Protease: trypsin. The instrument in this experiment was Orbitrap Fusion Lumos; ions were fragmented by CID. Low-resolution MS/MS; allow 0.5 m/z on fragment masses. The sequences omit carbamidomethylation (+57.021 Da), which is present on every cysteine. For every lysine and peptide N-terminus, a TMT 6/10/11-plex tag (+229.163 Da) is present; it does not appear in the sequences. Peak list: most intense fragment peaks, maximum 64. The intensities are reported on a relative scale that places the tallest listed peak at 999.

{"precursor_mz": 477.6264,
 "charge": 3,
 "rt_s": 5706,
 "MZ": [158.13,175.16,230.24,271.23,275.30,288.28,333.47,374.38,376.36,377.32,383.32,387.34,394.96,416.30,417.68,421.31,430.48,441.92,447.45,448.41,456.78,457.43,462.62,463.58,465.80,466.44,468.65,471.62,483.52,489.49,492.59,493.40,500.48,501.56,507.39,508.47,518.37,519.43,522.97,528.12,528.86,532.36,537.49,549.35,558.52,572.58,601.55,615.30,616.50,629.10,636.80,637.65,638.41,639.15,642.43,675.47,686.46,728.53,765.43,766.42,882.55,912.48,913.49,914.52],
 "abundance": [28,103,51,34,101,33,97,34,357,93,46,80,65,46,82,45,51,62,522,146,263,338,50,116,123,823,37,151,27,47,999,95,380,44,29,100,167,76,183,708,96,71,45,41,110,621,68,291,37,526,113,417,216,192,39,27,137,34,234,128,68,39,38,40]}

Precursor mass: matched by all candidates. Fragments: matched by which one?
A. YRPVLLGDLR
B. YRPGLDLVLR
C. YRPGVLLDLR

B
Tally of matched b and y ions: 11 for A, 15 for B and 10 for C.

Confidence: 99%
Assignments: b6(2+) 466.44 | b8(2+) 572.58 | b9(2+) 629.10 | y4 500.48 | b6-H2O(2+) 457.43 | y5 615.30 | b7(2+) 522.97 | prec-H2O(3+) 471.62 | b4-NH3 686.46 | y1 175.16 | b2(2+) 275.30 | y3 387.34 | b2-NH3 532.36 | y8 882.55 | y8(2+) 441.92 | y4 iso1 501.56 | b2 549.35 | b6-NH3 914.52 | y6 728.53 | y2-NH3 271.23 | y2 288.28 | y1-NH3 158.13